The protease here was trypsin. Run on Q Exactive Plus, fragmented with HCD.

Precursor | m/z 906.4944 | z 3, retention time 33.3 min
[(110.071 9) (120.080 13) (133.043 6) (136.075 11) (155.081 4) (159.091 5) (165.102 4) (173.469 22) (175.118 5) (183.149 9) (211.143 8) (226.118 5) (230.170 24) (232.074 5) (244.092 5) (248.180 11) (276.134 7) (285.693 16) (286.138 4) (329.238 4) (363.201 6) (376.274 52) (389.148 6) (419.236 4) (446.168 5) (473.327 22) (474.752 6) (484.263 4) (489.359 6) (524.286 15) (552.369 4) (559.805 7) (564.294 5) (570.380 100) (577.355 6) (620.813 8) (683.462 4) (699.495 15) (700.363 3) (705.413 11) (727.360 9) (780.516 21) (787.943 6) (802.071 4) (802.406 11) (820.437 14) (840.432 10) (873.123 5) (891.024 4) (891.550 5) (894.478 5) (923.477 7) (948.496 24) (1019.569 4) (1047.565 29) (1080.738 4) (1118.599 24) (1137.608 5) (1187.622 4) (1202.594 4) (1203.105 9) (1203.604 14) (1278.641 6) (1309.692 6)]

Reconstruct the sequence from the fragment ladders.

The 3+ precursor at m/z 906.4944 corresponds to a neutral mass of 2716.461 Da.

y ions: C-terminus first, starting mass water plus a proton (19.018):
y1 376.274: +357.256 = K(+229.16)
y2 473.327: +97.053 = P
y3 570.380: +97.053 = P
y4 683.462: +113.082 = L/I
y5 780.516: +97.054 = P
Step from the final y ion to the whole peptide (MH+): 1936.95 = an unread stretch

b series, N-terminal end first, starting from the mass of a proton (1.007):
b1 329.238: +328.231 = V with the terminal +229.16
b3 577.355: +248.117 = tentatively F + T, order unknown
b4 705.413: +128.058 = Q
b5 820.437: +115.024 = D
b6 948.496: +128.059 = Q
b7 1047.565: +99.069 = V
b8 1118.599: +71.034 = A
b9 1278.641: +160.042 = C(+57.02)

Across the two ladders, b 1278.641 to the complement of y 780.516: 659.32 = an unread stretch

These steps get as far as [TMT6plex]-V<248.117>QDQVAC[Carbamidomethyl]<659.32>PLPPK[TMT6plex], leaving the gaps open. Each L may be isoleucine.

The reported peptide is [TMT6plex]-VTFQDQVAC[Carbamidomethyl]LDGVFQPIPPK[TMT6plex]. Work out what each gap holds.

TF accounts for the 248.117 gap (calc. 248.116).
LDGVFQ accounts for the 659.32 gap (calc. 659.328).
Its calculated mass is 2716.466 Da, and the precursor gives 2716.461.

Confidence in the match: 0.99
Fragment matches: 570.380 y3; 376.274 y1; 1047.565 b7; 1118.599 b8; 230.170 cleaved tag; 948.496 b6; 473.327 y2; 780.516 y5; 285.693 y3^2; 820.437 b5; 120.080 F immonium; 705.413 b4; 183.149 internal PI-28; 211.143 internal PI; 276.134 internal FQ; 133.043 C(cam) immonium; 1278.641 b9; 389.148 internal C[Carbamidomethyl]LD; 577.355 b3; 891.550 y6-17; 226.118 internal QP; 446.168 internal C[Carbamidomethyl]LDG; 232.074 internal AC[Carbamidomethyl]; 244.092 internal QD; 683.462 y4; 1019.569 a7; 329.238 b1; 552.369 y3-18; 286.138 internal LDG